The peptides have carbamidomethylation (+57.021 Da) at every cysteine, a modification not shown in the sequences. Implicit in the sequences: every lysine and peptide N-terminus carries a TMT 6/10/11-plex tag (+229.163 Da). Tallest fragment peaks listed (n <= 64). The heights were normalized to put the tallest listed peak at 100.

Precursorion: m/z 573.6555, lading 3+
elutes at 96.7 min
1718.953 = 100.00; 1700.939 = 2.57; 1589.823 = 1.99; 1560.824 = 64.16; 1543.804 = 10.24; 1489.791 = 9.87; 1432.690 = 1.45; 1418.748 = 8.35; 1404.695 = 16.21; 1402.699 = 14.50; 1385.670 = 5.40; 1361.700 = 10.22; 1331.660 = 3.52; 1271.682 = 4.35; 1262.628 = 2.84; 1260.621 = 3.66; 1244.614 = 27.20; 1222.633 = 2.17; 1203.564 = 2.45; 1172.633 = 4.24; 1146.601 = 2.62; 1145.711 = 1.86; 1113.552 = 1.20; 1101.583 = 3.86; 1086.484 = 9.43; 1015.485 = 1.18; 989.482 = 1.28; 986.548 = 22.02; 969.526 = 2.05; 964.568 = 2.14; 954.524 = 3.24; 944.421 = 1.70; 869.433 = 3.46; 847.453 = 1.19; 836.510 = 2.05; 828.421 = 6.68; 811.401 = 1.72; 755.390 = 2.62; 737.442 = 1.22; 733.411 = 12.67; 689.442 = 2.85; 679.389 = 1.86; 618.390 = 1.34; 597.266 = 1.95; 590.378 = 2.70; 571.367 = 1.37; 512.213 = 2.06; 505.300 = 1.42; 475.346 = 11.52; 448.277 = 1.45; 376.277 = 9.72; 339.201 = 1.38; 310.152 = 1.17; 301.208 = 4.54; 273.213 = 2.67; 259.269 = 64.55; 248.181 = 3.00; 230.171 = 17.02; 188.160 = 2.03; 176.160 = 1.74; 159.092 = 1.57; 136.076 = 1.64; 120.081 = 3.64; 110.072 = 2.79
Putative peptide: AFGIDNLFDVK with a sodium ion in place of a proton (+21.982 Da) (unlocalised) 90%
Protein match: Protein translocase subunit SecA (secA, P28366); Species: Bacillus subtilis
Peak identities: 1718.953 (precursor), 1244.614 (b_9), 230.171 (tag ion), 475.346 (y_2), 376.277 (y_1), 1418.748 (y_10), 301.208 (b_1), 1271.682 (y_9), 1101.583 (y_7), 120.081 (imm. F), 869.433 (b_6), 590.378 (y_3), 273.213 (a_1), 755.390 (b_5), 964.568 (y_6), 448.277 (b_2), 505.300 (b_3), 618.390 (b_4), 737.442 (y_4)

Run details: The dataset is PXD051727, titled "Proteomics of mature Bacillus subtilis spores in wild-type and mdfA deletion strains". The sample analysed here came from Bacillus subtilis PY79. Recorded for this sample: strain: PY79; material: mature spores; extract: high pH reversed-phase peptide fraction; fraction: 6. The peptides come from proteins digested with trypsin. Data acquired on Orbitrap Fusion.